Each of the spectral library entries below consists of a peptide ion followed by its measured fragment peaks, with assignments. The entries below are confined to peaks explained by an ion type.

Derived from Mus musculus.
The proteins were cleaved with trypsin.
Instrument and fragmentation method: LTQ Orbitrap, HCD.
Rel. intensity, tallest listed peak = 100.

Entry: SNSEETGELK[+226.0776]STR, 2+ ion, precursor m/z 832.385
175.119	29	y1
185.056	9	b2-NH3
189.087	11	internal ST
202.082	47	b2
217.082	11	internal SE
271.104	20	b3-H2O
289.115	11	b3
363.198	37	y3
400.148	9	b4-H2O
717.371	41	y4
830.452	64	y5
959.498	21	y6
1016.521	100	y7
1099.548	8	y8-H2O
1117.567	74	y8
1246.605	50	y9
1375.652	22	y10
1462.679	8	y11
Estimated probability: 90%

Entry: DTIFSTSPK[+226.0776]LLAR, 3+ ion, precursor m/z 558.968
120.081	39	imm(F)
175.119	36	y1
187.144	34	internal TI-CO
189.087	29	a2
199.071	17	b2-H2O
207.113	8	internal FS-CO
215.138	9	internal TI
217.082	31	b2
229.133	7	y2-NH3
235.107	8	internal FS
246.156	43	y2
312.155	41	b3-H2O
359.240	23	y3
452.233	9	internal PK[+226.0776]
462.278	100	y6^2
472.324	31	y4
505.794	18	y7^2
826.497	30	y5
923.550	91	y6
1010.579	29	y7
1111.633	18	y8
1198.662	23	y9
Estimated probability: 90%

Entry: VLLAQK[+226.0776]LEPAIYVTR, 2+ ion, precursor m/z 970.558
136.076	11	imm(Y)
175.119	14	y1
185.165	19	a2
213.160	38	b2
227.175	3	internal LL
259.139	3	y2-NH3
276.166	9	y2
282.181	3	internal PAI
326.244	16	b3
375.234	11	y3
445.244	5	internal PAIY
468.264	5	internal K[+226.0776]L
538.299	25	y4
554.274	14	internal AQK[+226.0776]
579.296	8	internal K[+226.0776]LE-H2O
597.306	9	internal K[+226.0776]LE
651.383	7	y5
667.358	6	internal LAQK[+226.0776]
722.417	3	y6
763.910	10	y11-NH3^2
819.471	100	y7
930.501	9	y8-H2O
948.513	46	y8
1061.598	53	y9
1062.601	58	y9+i
1415.770	14	y10
1543.829	8	y11
1614.862	6	y12
Estimated probability: 90%

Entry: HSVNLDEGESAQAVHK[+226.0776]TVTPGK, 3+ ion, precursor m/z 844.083
110.071	64	imm(H)
129.102	26	y1-H2O
130.086	9	y1-NH3
147.113	19	y1
186.124	10	y2-H2O
197.103	10	a2
204.134	33	y2
225.098	52	b2
283.177	7	y3-H2O
301.187	100	y3
324.166	7	b3
402.234	23	y4
438.210	8	b4
492.238	12	internal HK[+226.0776]
523.298	7	a5
547.290	7	y8^2
551.292	10	b5
602.352	8	y6
666.321	17	b6
795.361	14	b7
956.520	11	y7
981.425	12	b9
1006.968	8	b17-NH3^2
1093.585	15	y8
1263.680	7	y10
1338.589	7	b13
1437.659	8	b14
1438.663	10	b14+i
Estimated probability: 90%

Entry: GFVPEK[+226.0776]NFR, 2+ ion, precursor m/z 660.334
120.081	13	imm(F)
175.119	5	y1
177.102	27	a2
205.097	31	b2
436.230	6	y3
490.741	3	b7-H2O^2
508.753	81	y6^2
790.402	17	y4
919.445	15	y5
999.472	4	y6-NH3
1016.498	100	y6
1115.564	4	y7
Estimated probability: 90%